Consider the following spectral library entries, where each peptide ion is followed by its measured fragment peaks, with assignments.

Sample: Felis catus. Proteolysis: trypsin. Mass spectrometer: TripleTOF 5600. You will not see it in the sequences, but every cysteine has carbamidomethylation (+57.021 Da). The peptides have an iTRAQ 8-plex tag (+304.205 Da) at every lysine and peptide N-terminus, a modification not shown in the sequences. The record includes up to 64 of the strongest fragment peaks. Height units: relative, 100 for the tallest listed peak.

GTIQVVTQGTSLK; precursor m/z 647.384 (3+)
#1 mass=110.071, height=9
#2 mass=139.085, height=8
#3 mass=141.098, height=8
#4 mass=145.107, height=17
#5 mass=147.110, height=11
#6 mass=149.117, height=7
#7 mass=171.079, height=12
#8 mass=201.181, height=34
#9 mass=203.185, height=13
#10 mass=205.193, height=17
#11 mass=219.195, height=24
#12 mass=221.194, height=17
#13 mass=223.201, height=14
#14 mass=230.113, height=9
#15 mass=305.214, height=18 <cleaved tag>
#16 mass=352.715, height=8
#17 mass=362.234, height=33 <b1>
#18 mass=420.244, height=10
#19 mass=435.284, height=9 <a2>
#20 mass=445.275, height=24 <b2-H2O>
#21 mass=447.323, height=18
#22 mass=451.318, height=60 <y1>
#23 mass=463.279, height=54 <b2>
#24 mass=475.313, height=27
#25 mass=475.331, height=14
#26 mass=492.303, height=8
#27 mass=508.332, height=18
#28 mass=522.352, height=22
#29 mass=548.376, height=8 <a3>
#30 mass=558.359, height=11 <b3-H2O>
#31 mass=564.386, height=12
#32 mass=576.354, height=26
#33 mass=576.358, height=8
#34 mass=576.371, height=36 <b3>
#35 mass=588.398, height=36
#36 mass=593.383, height=8
#37 mass=651.427, height=9 <y3>
#38 mass=651.446, height=11
#39 mass=659.423, height=24
#40 mass=659.447, height=14
#41 mass=664.364, height=10
#42 mass=703.419, height=8
#43 mass=704.387, height=24
#44 mass=704.426, height=100 <b4>
#45 mass=705.411, height=19
#46 mass=705.451, height=8
#47 mass=730.477, height=10
#48 mass=752.490, height=9 <y4>
#49 mass=758.490, height=8
#50 mass=779.480, height=8
#51 mass=791.498, height=9 <y5-H2O>
#52 mass=803.463, height=25
#53 mass=803.494, height=43 <b5>
#54 mass=803.523, height=14
#55 mass=803.543, height=9
#56 mass=809.484, height=10
#57 mass=809.504, height=12 <y5>
#58 mass=816.373, height=8
#59 mass=845.490, height=22
#60 mass=845.515, height=10
#61 mass=902.556, height=16 <b6>
#62 mass=974.562, height=8
#63 mass=985.583, height=8 <b7-H2O>
#64 mass=1004.493, height=11
ID confidence: secure

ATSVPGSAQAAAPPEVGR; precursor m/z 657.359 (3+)
#1 mass=141.100, height=9
#2 mass=155.082, height=16 <int(PG)>
#3 mass=160.089, height=8
#4 mass=166.102, height=15
#5 mass=175.121, height=11 <y1>
#6 mass=200.103, height=14 <int(AQ)>
#7 mass=201.183, height=7
#8 mass=214.119, height=7 <int(AAA)>
#9 mass=224.105, height=20
#10 mass=227.105, height=11 <int(PE)>
#11 mass=242.117, height=21
#12 mass=271.143, height=8 <int(AQA)>
#13 mass=295.142, height=21
#14 mass=313.152, height=14 <int(PGSA)>
#15 mass=324.167, height=13
#16 mass=330.179, height=21
#17 mass=331.211, height=29 <y3>
#18 mass=376.247, height=25 <b1>
#19 mass=423.228, height=9 <int(PPEV)>
#20 mass=441.210, height=33 <int(PGSAQ)>
#21 mass=460.254, height=7 <y4>
#22 mass=477.278, height=8
#23 mass=477.299, height=13 <b2>
#24 mass=497.281, height=8
#25 mass=498.263, height=9 <y10²⁺>
#26 mass=512.249, height=11 <int(PGSAQA)>
#27 mass=540.275, height=9 <y5-NH3>
#28 mass=546.316, height=37 <b3-H2O>
#29 mass=546.336, height=19
#30 mass=557.302, height=33 <y5>
#31 mass=557.329, height=11
#32 mass=564.299, height=15
#33 mass=564.331, height=68 <b3>
#34 mass=594.332, height=18
#35 mass=617.381, height=7
#36 mass=635.399, height=30
#37 mass=635.430, height=7
#38 mass=637.316, height=9
#39 mass=637.339, height=24 <y6-NH3>
#40 mass=645.360, height=14
#41 mass=645.387, height=48 <b4-H2O>
#42 mass=654.344, height=51 <y14²⁺>
#43 mass=654.349, height=7
#44 mass=654.364, height=93 <y6>
#45 mass=654.373, height=8
#46 mass=663.377, height=57
#47 mass=663.400, height=100 <b4>
#48 mass=663.430, height=11
#49 mass=664.424, height=11
#50 mass=725.392, height=49 <y7>
#51 mass=725.420, height=14
#52 mass=796.396, height=7
#53 mass=796.410, height=18
#54 mass=796.437, height=52 <y8>
#55 mass=817.473, height=9 <b6>
#56 mass=867.455, height=38 <y9>
#57 mass=867.483, height=22
#58 mass=867.499, height=22
#59 mass=886.475, height=7
#60 mass=904.481, height=8
#61 mass=904.514, height=14 <b7>
#62 mass=975.533, height=13 <b8>
#63 mass=995.520, height=8 <y10>
#64 mass=1174.651, height=10 <b10>
ID confidence: secure

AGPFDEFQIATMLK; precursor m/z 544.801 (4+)
#1 mass=102.057, height=11
#2 mass=130.059, height=11
#3 mass=143.103, height=21
#4 mass=149.116, height=11
#5 mass=201.186, height=41
#6 mass=203.180, height=11
#7 mass=205.099, height=11
#8 mass=205.191, height=20
#9 mass=215.132, height=15
#10 mass=217.135, height=14
#11 mass=219.194, height=48
#12 mass=221.195, height=16
#13 mass=223.200, height=16
#14 mass=245.078, height=18
#15 mass=258.123, height=11
#16 mass=276.136, height=29
#17 mass=289.200, height=23
#18 mass=305.190, height=14
#19 mass=305.211, height=14 <cleaved tag>
#20 mass=305.218, height=20
#21 mass=313.187, height=11 <int(QIA)>
#22 mass=346.146, height=9
#23 mass=346.212, height=10
#24 mass=360.160, height=14
#25 mass=376.225, height=23
#26 mass=376.248, height=61 <b1>
#27 mass=376.276, height=9
#28 mass=392.145, height=16 <int(FDE)>
#29 mass=397.203, height=9
#30 mass=404.279, height=16
#31 mass=420.226, height=9
#32 mass=433.253, height=32
#33 mass=433.271, height=80 <b2>
#34 mass=450.303, height=11
#35 mass=451.315, height=100 <y1>
#36 mass=452.297, height=20
#37 mass=489.198, height=10 <int(PFDE)>
#38 mass=504.311, height=9
#39 mass=523.312, height=23
#40 mass=564.394, height=59 <y2>
#41 mass=571.312, height=8
#42 mass=574.359, height=14
#43 mass=578.298, height=11
#44 mass=639.399, height=7
#45 mass=677.385, height=23 <b4>
#46 mass=691.372, height=8
#47 mass=775.470, height=8
#48 mass=792.385, height=16
#49 mass=792.441, height=11
#50 mass=793.406, height=11
#51 mass=796.485, height=11 <y4>
#52 mass=797.472, height=9
#53 mass=819.443, height=14
#54 mass=821.317, height=12
#55 mass=921.416, height=18
#56 mass=921.457, height=16 <b6>
#57 mass=921.492, height=18
#58 mass=922.466, height=34
#59 mass=980.599, height=10 <y6>
#60 mass=1068.523, height=10 <b7>
#61 mass=1068.565, height=19
#62 mass=1196.579, height=9 <b8>
#63 mass=1300.689, height=8
#64 mass=1305.767, height=9
ID confidence: secure

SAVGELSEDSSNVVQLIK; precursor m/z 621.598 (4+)
#1 mass=141.092, height=4
#2 mass=143.103, height=7
#3 mass=145.104, height=7
#4 mass=147.111, height=4
#5 mass=149.115, height=3
#6 mass=187.072, height=7 <int(GE)>
#7 mass=189.087, height=4 <int(SE-CO)>
#8 mass=197.130, height=4
#9 mass=201.121, height=4 <int(LS)>
#10 mass=201.182, height=17
#11 mass=202.081, height=4 <int(SN)>
#12 mass=203.183, height=7
#13 mass=205.190, height=6
#14 mass=217.081, height=5 <int(SE)>
#15 mass=219.193, height=13
#16 mass=221.194, height=6
#17 mass=223.200, height=5
#18 mass=228.133, height=5 <int(VQ)>
#19 mass=233.131, height=3
#20 mass=242.153, height=4
#21 mass=257.096, height=3
#22 mass=272.088, height=3
#23 mass=301.152, height=5 <int(SNV)>
#24 mass=305.210, height=10 <cleaved tag>
#25 mass=314.096, height=4 <int(SED-H2O)>
#26 mass=332.110, height=6 <int(SED)>
#27 mass=374.231, height=13
#28 mass=388.177, height=3
#29 mass=392.227, height=7
#30 mass=392.245, height=17 <b1>
#31 mass=401.135, height=3
#32 mass=418.303, height=3
#33 mass=435.288, height=8 <a2>
#34 mass=445.256, height=4
#35 mass=445.275, height=7 <b2-H2O>
#36 mass=451.317, height=60 <y1>
#37 mass=463.279, height=35 <b2>
#38 mass=464.275, height=4
#39 mass=503.217, height=4
#40 mass=534.351, height=6 <a3>
#41 mass=534.366, height=4
#42 mass=562.346, height=38 <b3>
#43 mass=564.400, height=38 <y2>
#44 mass=619.344, height=9
#45 mass=619.371, height=19 <b4>
#46 mass=619.393, height=6
#47 mass=677.478, height=13 <y3>
#48 mass=677.499, height=5
#49 mass=693.349, height=4
#50 mass=719.275, height=3
#51 mass=720.389, height=6
#52 mass=720.416, height=16 <a5>
#53 mass=748.412, height=100 <b5>
#54 mass=749.450, height=4
#55 mass=788.516, height=9 <y4-NH3>
#56 mass=805.522, height=7
#57 mass=805.553, height=7 <y4>
#58 mass=861.497, height=15 <b6>
#59 mass=904.580, height=4
#60 mass=904.599, height=4
#61 mass=904.620, height=4 <y5>
#62 mass=930.532, height=3 <b7-H2O>
#63 mass=948.533, height=5 <b7>
#64 mass=1077.572, height=3 <b8>
ID confidence: secure

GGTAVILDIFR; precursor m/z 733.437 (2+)
#1 mass=141.098, height=7
#2 mass=143.101, height=13
#3 mass=145.107, height=8
#4 mass=147.111, height=12
#5 mass=158.093, height=8 <y1-NH3>
#6 mass=166.106, height=7
#7 mass=175.120, height=22 <y1>
#8 mass=201.185, height=29
#9 mass=203.191, height=8
#10 mass=219.193, height=23
#11 mass=255.088, height=7
#12 mass=305.173, height=7
#13 mass=305.215, height=9 <cleaved tag>
#14 mass=322.189, height=7 <y2>
#15 mass=342.207, height=8
#16 mass=355.146, height=7
#17 mass=362.229, height=11 <b1>
#18 mass=386.207, height=9
#19 mass=418.288, height=12
#20 mass=419.252, height=13 <b2>
#21 mass=435.275, height=63 <y3>
#22 mass=451.323, height=10
#23 mass=547.329, height=8
#24 mass=550.296, height=8 <y4>
#25 mass=563.348, height=8 <a4>
#26 mass=591.332, height=15 <b4>
#27 mass=591.362, height=7
#28 mass=663.385, height=11 <y5>
#29 mass=663.404, height=10
#30 mass=690.386, height=11
#31 mass=690.410, height=18 <b5>
#32 mass=690.439, height=13
#33 mass=721.367, height=9
#34 mass=749.365, height=8
#35 mass=776.456, height=13 <y6>
#36 mass=776.496, height=7
#37 mass=778.503, height=8
#38 mass=779.482, height=8
#39 mass=803.500, height=13 <b6>
#40 mass=875.510, height=10
#41 mass=877.434, height=9
#42 mass=946.560, height=9 <y8>
#43 mass=1031.586, height=8
#44 mass=1031.618, height=21 <b8>
#45 mass=1047.634, height=12 <y9>
#46 mass=1050.579, height=7
#47 mass=1104.624, height=9 <y10>
#48 mass=1104.666, height=8
#49 mass=1143.635, height=8
#50 mass=1161.650, height=100
#51 mass=1161.672, height=61
#52 mass=1161.704, height=31
#53 mass=1161.746, height=15
#54 mass=1245.693, height=9
#55 mass=1247.663, height=11
#56 mass=1303.754, height=7
#57 mass=1307.778, height=8
#58 mass=1319.750, height=9
#59 mass=1319.778, height=13
#60 mass=1321.750, height=13
#61 mass=1321.779, height=8
#62 mass=1323.786, height=8
#63 mass=1325.742, height=9
#64 mass=1325.805, height=10
ID confidence: secure

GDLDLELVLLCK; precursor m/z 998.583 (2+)
#1 mass=143.103, height=55
#2 mass=145.093, height=23
#3 mass=145.107, height=32
#4 mass=159.105, height=24
#5 mass=201.184, height=73
#6 mass=203.180, height=23
#7 mass=205.188, height=37
#8 mass=219.197, height=32
#9 mass=221.195, height=29
#10 mass=223.195, height=23
#11 mass=344.147, height=18 <int(DLD)>
#12 mass=362.229, height=32 <b1>
#13 mass=393.164, height=23
#14 mass=418.298, height=24
#15 mass=420.228, height=15
#16 mass=432.251, height=21
#17 mass=451.320, height=37 <y1>
#18 mass=452.291, height=23
#19 mass=467.273, height=15
#20 mass=475.320, height=16
#21 mass=477.251, height=87
#22 mass=477.265, height=69 <b2>
#23 mass=506.263, height=23
#24 mass=580.321, height=18
#25 mass=590.331, height=27
#26 mass=611.343, height=55 <y2>
#27 mass=611.361, height=27
#28 mass=655.366, height=18
#29 mass=705.345, height=41
#30 mass=705.371, height=87 <b4>
#31 mass=706.388, height=19
#32 mass=714.394, height=16
#33 mass=724.430, height=38 <y3>
#34 mass=739.425, height=24
#35 mass=780.415, height=23
#36 mass=789.431, height=18
#37 mass=794.416, height=15
#38 mass=812.421, height=22
#39 mass=818.465, height=59 <b5>
#40 mass=837.521, height=100 <y4>
#41 mass=838.445, height=24
#42 mass=918.491, height=27
#43 mass=936.605, height=32
#44 mass=947.473, height=96
#45 mass=947.532, height=64
#46 mass=948.515, height=27
#47 mass=1049.684, height=27 <y6>
#48 mass=1060.540, height=59
#49 mass=1060.572, height=50 <b7>
#50 mass=1060.608, height=80
#51 mass=1159.594, height=18
#52 mass=1159.634, height=68
#53 mass=1159.664, height=68 <b8>
#54 mass=1159.714, height=37
#55 mass=1178.689, height=18 <y7>
#56 mass=1272.703, height=41
#57 mass=1272.746, height=74 <b9>
#58 mass=1272.771, height=37
#59 mass=1291.761, height=27
#60 mass=1292.802, height=23
#61 mass=1385.812, height=43 <b10>
#62 mass=1386.867, height=39
#63 mass=1406.785, height=18
#64 mass=1406.880, height=18
ID confidence: secure